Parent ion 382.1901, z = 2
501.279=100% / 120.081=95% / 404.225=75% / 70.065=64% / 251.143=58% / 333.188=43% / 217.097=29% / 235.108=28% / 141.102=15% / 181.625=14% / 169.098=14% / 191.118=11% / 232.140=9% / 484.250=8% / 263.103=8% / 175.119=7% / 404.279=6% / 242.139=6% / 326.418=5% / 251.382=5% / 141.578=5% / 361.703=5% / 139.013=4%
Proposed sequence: FDPATGR
Confidence in the match: firm, 98%
Other possibilities: -
Elemental formula: C33H50N10O11 | Calculated mass: 762.3661 Da | Mass error: -0.5 ppm | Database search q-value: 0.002 | Residues whose order the peaks leave open: F1-D2
Interpreted peaks:
immonium P: 70.07
immonium F: 120.08
int. PA-CO: 141.10
int. PA: 169.10
y1: 175.12
y2: 232.14
a2: 235.11
y5-H2O^2+: 242.14
y5^2+: 251.14
b2: 263.10
y3: 333.19
y4: 404.23
y5-NH3: 484.25
y5: 501.28

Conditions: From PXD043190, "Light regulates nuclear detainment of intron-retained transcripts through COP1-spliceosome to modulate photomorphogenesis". Taxonomy: Arabidopsis thaliana. Experimental condition: genotype: DCS1 overexpression (YFP tag); treatment: immunoprecipitation bait DCS1 (YFP tag). The protease here was trypsin. Tandem mass spectra were obtained on Orbitrap Fusion by means of HCD fragmentation.